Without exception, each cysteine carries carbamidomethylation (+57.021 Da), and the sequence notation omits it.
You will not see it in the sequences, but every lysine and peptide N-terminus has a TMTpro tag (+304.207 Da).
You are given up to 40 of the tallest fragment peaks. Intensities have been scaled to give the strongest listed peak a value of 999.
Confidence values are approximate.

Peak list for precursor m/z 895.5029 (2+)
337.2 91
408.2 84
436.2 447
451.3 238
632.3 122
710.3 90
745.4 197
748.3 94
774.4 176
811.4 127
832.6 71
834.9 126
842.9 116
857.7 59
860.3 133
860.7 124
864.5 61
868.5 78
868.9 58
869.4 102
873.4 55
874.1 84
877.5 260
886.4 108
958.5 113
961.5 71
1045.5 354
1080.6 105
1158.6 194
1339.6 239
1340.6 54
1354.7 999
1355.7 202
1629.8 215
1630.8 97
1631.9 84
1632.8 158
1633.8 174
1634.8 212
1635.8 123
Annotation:
451.3,y1+
710.3,y4+
811.4,y5+
958.5,y6+
1045.5,y7+
1158.6,y8+
1354.7,y10+
436.2,b1+
632.3,b3+
745.4,b4+
832.6,b5+
1080.6,b7+
1339.6,b10+
961.5,b6-H2O+
408.2,a1+
886.4,p-H2O++
1340.6,b10+ isotope
1355.7,y10+ isotope
Peptide matches:
1. MPVISFTGSDK (prob. 99%)
Modified residues: only the fixed ones; Molecular formula: C68[13C]14H134N14[15N]4O23S; Theoretical neutral mass: 1788.9941 Da; Explained intensity: 59%; Backbone bonds with an ion: 7 of 10; Protein: Aldehyde dehydrogenase family protein (KY5_5834, A0A291QGX0); Residues: 222-232; Precursor neutral mass: 1788.991 Da; Stretches of unproven order: P2-V3, G8-D10

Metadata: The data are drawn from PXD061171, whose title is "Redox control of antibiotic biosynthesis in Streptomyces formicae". Source species: Streptomyces formicae. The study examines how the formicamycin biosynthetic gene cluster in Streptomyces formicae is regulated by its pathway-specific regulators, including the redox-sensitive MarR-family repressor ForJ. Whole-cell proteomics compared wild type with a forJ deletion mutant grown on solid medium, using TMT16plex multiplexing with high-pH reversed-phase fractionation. Proteolysis: trypsin. Fragmentation by CID; spectra measured on Orbitrap Eclipse. Fragment m/z values are accurate only to about 0.5.